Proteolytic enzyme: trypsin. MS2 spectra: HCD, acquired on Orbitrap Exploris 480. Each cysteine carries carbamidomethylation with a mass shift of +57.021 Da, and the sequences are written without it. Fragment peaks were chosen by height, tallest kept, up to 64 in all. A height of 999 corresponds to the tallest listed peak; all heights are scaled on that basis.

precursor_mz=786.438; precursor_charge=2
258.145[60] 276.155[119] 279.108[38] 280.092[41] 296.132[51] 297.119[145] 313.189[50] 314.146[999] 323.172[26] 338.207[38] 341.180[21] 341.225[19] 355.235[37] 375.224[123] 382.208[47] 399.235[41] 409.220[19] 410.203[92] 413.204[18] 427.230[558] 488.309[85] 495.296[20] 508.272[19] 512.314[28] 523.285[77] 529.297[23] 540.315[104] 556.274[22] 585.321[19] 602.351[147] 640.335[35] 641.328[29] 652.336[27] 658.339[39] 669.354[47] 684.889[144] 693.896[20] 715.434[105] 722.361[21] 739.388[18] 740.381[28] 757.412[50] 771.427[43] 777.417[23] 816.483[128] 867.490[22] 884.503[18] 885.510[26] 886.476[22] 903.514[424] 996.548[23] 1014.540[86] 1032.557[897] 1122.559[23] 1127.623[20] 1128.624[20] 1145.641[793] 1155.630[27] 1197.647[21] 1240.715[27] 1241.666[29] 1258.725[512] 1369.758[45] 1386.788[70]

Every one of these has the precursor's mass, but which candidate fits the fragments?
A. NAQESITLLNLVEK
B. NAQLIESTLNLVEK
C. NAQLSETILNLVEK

NAQLIESTLNLVEK, choice B.

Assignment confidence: firm, 99%
Peak labels:
m/z 276.155: y_2
m/z 375.224: y_3
m/z 488.309: y_4
m/z 602.351: y_5
m/z 715.434: y_6
m/z 816.483: y_7
m/z 903.514: y_8
m/z 1032.557: y_9
m/z 1145.641: y_10
m/z 1258.725: y_11
m/z 1386.788: y_12
m/z 693.896: y_12^2
m/z 314.146: b_3
m/z 427.230: b_4
m/z 540.315: b_5
m/z 669.354: b_6
m/z 1197.647: b_11
m/z 258.145: y_2-H2O
m/z 585.321: y_5-NH3
m/z 885.510: y_8-H2O
m/z 1014.540: y_9-H2O
m/z 508.272: y_9-NH3^2
m/z 1127.623: y_10-H2O
m/z 1128.624: y_10-NH3
m/z 1240.715: y_11-H2O
m/z 1369.758: y_12-NH3
m/z 684.889: y_12-H2O^2
m/z 296.132: b_3-H2O
m/z 297.119: b_3-NH3
m/z 409.220: b_4-H2O
m/z 410.203: b_4-NH3
m/z 523.285: b_5-NH3
m/z 652.336: b_6-NH3
m/z 399.235: a_4
m/z 313.189: internal-AQL
m/z 355.235: internal-QLI